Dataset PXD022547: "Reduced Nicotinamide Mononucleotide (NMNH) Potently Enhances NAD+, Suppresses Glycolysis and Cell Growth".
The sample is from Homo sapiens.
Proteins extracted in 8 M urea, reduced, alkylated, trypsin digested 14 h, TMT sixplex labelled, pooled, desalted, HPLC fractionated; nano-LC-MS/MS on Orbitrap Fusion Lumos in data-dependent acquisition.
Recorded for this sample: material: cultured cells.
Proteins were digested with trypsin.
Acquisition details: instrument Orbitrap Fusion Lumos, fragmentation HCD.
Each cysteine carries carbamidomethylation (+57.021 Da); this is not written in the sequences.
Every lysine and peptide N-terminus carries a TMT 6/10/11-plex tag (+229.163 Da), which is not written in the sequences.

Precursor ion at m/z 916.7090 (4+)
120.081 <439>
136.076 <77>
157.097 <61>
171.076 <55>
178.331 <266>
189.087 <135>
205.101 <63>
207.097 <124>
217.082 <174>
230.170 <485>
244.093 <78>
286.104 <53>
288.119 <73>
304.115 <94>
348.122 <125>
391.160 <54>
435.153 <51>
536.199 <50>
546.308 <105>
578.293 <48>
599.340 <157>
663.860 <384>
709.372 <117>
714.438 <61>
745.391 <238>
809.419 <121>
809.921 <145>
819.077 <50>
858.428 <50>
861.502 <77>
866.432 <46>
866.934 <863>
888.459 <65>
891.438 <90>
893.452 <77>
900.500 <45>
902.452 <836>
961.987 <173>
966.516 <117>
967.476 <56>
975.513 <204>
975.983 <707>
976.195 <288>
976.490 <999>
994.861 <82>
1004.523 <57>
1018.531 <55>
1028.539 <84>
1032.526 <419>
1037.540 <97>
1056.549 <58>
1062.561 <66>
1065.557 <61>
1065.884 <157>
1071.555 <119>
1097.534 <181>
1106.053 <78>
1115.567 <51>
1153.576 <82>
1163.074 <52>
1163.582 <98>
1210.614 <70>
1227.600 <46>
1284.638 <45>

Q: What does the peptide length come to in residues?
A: 25 residues long.

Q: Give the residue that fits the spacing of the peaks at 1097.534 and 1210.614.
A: A gap of 113.080 fits leucine or isoleucine (L/I), residue mass 113.084.

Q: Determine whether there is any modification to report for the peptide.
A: Negative.

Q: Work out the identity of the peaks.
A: y2+ +TS (207.097), y8+ (1097.534), y9+ +L (1210.614), b3+ +STQ (546.308), b4+ +Y (709.372), b6++ +MK (599.340), b7++ +E (663.860), b8++ +Y (745.391), b9++ +Q (809.419), b10++ +D (866.934), b11++ +A (902.452), b12++ +F (975.983), b13++ +L (1032.526), b14++ +F (1106.053), b15++ +N (1163.074), b16++ +E (1227.600), b18+++ +LK (975.513), b20+++ +GE (1037.540), y2-H2O+ (189.087), y3-H2O+ (304.115), y4-H2O+ (435.153), y5-H2O+ (536.199), b10-NH3++ (858.428), b11-H2O++ (893.452), b12-NH3++ (967.476), int. DT (217.082), int. QD (244.093), int. GET (288.119), int. TMD (348.122), int. FNE (391.160), int. NELK (714.438), imm F (120.081), imm Y (136.076), cleaved tag (230.170), b9++ isotope (809.921), b12++ isotope (976.490), b15++ isotope (1163.582)

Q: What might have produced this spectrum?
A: STQYMKEYQDAFLFNELKGETMDTS
Confidence: confident
Next best: nothing close

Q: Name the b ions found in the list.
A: b3, b4, b6, b7, b8, b9, b10, b11, b12, b13, b14, b15, b16, b18 and b20.

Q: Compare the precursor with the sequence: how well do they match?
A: The theoretical m/z is 916.7096, which gives an error of -0.7 ppm.

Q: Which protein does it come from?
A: RuvB-like 2 (RUVBL2, Q9Y230), residues 439 to 463.

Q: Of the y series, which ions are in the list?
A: y2, y8 and y9.